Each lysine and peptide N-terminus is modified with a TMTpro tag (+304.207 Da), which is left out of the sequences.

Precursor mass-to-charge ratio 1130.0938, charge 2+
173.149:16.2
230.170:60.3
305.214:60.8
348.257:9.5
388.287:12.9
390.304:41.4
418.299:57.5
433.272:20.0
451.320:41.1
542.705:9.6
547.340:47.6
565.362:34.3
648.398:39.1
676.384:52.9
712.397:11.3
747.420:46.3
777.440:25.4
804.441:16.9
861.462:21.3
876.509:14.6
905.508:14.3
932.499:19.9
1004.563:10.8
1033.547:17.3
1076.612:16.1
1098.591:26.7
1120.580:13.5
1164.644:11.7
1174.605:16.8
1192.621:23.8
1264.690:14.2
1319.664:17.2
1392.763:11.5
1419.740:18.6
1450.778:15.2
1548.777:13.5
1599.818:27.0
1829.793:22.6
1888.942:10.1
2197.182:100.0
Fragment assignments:
y1 +K 451.32
y2 +N 565.36
y3 +M[Oxidation] 712.40
b1 +L 418.30
b2 +E 547.34
b3 +E 676.38
b4 +A 747.42
b5 +G 804.44
b6 +G 861.46
b7 +A 932.50
b8 +T 1033.55
b9 +S 1120.58
b11 +AQ 1319.66
y3-CH4SO 648.40
y4-CH4SO 777.44
y5-CH4SO 876.51
y6-CH4SO 1004.56
a1 390.30
tag ion 305.21
Suggested sequence: LEEAGGATSAQVEM[Oxidation]NK, very strong
Chemical formula: C82[13C]14H161N21[15N]4O34S
Theoretical neutral mass: 2258.1710 Da
Precursor mass error: +0.9 ppm
Bond coverage: 13 of 15
Protein's organism: Mus musculus
Order not fixed by the main ion series: A10-Q11, V12-E13

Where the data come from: Species of origin: Mus musculus. Sample details: strain: C57BL/6J; genotype: wild type; mixed in run: ages 6, 15, 24 and 30 months. Protein digestion was performed with trypsin. Measurements were performed with Orbitrap Fusion Lumos as the instrument.